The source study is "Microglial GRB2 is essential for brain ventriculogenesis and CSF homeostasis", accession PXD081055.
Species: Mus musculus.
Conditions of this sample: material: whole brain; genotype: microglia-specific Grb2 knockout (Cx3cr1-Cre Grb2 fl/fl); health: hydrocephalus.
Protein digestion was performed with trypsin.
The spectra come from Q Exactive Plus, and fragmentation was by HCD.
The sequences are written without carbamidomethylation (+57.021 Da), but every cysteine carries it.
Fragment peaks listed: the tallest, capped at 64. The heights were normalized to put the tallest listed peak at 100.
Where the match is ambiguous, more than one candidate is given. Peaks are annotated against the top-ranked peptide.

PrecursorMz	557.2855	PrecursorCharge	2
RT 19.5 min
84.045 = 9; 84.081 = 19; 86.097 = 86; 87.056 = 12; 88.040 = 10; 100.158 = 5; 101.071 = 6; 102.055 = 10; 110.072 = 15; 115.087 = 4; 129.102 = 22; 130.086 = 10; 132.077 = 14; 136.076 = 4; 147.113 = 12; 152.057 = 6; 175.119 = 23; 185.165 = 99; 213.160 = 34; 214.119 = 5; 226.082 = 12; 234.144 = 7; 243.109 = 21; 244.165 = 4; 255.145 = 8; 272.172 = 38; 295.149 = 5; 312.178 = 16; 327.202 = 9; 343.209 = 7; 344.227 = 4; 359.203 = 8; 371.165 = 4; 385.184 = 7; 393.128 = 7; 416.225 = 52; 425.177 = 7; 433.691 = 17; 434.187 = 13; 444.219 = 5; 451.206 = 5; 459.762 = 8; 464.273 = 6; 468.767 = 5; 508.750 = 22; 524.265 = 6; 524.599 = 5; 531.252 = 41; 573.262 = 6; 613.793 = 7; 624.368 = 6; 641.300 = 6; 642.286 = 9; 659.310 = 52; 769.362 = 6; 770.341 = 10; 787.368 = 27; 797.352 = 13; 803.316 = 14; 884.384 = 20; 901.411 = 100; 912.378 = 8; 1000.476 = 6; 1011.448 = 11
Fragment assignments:
* 901.411 = y8
* 185.165 = a2
* 86.097 = imm. L/I
* 659.310 = y6
* 416.225 = y4
* 531.252 = y5
* 272.172 = y2
* 213.160 = b2
* 787.368 = y7
* 175.119 = y1
* 243.109 = int. NQ
* 884.384 = y8-NH3
* 87.056 = imm. N
* 770.341 = y7-NH3
* 88.040 = imm. D
* 642.286 = y6-NH3
* 84.045 = imm. Q-NH3
* 327.202 = b3
* 359.203 = y3
* 255.145 = y2-NH3
* 385.184 = y7-H2O(2+)
* 1000.476 = y9
* 641.300 = y6-H2O
* 101.071 = imm. Q
* 769.362 = y7-H2O
* 451.206 = y8(2+)
* 214.119 = int. VN
* 371.165 = int. NQQ
Best hit: LVNQQDGSPR (0.99)
Modified residues: none; Chemical formula: C45H76N16O17; Monoisotopic mass: 1112.5574 Da; Error: -0.9 ppm; From protein: Contactin-associated protein-like 4 (Cntnap4, Q99P47); Order not shown by the fragments: none